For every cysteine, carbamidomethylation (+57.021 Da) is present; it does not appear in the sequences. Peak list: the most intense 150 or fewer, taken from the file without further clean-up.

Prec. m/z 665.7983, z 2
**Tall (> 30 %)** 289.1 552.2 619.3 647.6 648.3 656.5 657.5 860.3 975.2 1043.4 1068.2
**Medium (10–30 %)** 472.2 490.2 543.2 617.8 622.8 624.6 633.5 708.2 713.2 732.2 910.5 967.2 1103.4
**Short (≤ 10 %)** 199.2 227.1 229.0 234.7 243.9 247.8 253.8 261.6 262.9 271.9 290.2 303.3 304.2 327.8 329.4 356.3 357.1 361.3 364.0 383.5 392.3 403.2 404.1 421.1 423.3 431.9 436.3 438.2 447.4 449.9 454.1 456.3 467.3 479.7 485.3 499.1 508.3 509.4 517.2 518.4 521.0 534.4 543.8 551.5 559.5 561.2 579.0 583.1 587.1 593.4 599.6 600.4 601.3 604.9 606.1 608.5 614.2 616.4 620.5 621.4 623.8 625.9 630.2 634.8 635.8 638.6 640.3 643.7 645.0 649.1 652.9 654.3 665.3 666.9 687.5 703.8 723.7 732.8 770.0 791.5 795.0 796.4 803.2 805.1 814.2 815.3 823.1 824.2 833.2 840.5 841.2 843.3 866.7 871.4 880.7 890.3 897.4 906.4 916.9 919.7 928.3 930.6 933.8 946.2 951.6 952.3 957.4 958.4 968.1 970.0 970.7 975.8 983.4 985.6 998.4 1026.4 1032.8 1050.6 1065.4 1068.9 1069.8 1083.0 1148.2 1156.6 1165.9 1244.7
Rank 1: N[Deamidated]M[Oxidation]TGSDFAEITK
Reliability: 0.99
Other contenders: none found
PTMs: deamidation on N1 and oxidation on M2
Formula: C55H87N13O23S
Theoretical neutral mass: 1329.5758 Da
Error: +4.7 ppm
Bonds covered: 8 of 11
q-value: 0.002
Protein's organism: Trichococcus patagoniensis
Annotation:
precursor-H2O^2 656.5
y10 1068.2
y9 967.2
y4-H2O 472.2
b6 622.8
y6 708.2
y8 910.5
y4 490.2
y5-H2O 543.2
b10-H2O 1065.4
y7 823.1
b2 262.9
y5 561.2
b8 841.2
b3 364.0
b6+i 623.8
b7 770.0
y2 247.8
y9+i 968.1

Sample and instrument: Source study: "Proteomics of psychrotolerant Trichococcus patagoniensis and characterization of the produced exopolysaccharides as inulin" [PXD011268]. Sample species: Trichococcus patagoniensis. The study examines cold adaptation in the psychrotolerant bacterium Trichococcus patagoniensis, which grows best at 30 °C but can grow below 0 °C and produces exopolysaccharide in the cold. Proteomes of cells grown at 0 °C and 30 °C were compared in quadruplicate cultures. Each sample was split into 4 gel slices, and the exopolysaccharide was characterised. The sample: strain: DSM 18806T; material: cells; treatment: growth at 0 °C; extract: French press lysate, in-gel tryptic digest; fraction: gel slice c. The enzyme used for digestion was trypsin. Recorded with CID fragmentation (instrument: LTQ Orbitrap). Fragment masses are of low resolution, good to about 0.5 m/z.